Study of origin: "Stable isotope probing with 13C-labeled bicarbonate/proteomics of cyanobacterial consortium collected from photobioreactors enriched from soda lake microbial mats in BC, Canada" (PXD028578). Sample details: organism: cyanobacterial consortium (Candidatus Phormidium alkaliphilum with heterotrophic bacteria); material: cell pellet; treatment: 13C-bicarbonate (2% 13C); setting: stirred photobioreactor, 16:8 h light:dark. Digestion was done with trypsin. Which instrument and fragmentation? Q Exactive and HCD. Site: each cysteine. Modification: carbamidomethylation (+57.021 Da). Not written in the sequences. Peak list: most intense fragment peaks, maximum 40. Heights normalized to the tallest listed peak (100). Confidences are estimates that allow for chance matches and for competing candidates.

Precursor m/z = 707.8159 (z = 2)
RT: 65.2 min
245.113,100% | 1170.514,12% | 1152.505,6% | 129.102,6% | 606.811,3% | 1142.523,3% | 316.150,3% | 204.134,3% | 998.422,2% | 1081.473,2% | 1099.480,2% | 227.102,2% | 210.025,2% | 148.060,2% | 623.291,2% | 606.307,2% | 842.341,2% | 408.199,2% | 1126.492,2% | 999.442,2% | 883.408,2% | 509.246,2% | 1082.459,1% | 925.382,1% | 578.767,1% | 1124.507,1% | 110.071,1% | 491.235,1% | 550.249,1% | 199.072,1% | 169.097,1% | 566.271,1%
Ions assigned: 148.060 y1 +E; 245.113 y2 +P; 316.150 y3 +A; 408.199 b5; 509.246 b6 +T; 566.271 b7 +G; 623.291 b8 +G; 883.408 b10 +PY; 998.422 b11 +D; 1099.480 b12 +T; 550.249 b12^2+; 1170.514 b13 +A; 227.102 y2-H2O; 1126.492 y11-H2O; 491.235 b6-H2O; 1081.473 b12-H2O; 1152.505 b13-H2O; 129.102 a2; 1142.523 a13; 169.097 int. AP; 110.071 immonium H
Top candidate: GVGGHTGGPYDTAPE
ID confidence: very strong, 99%
Next best: none found
Modifications: none
Formula: C60H87N17O23
Monoisotopic mass: 1413.6161 Da
Precursor error: +0.8 ppm
Neutral mass: 1413.617 Da
Termini: one end was not made by the enzyme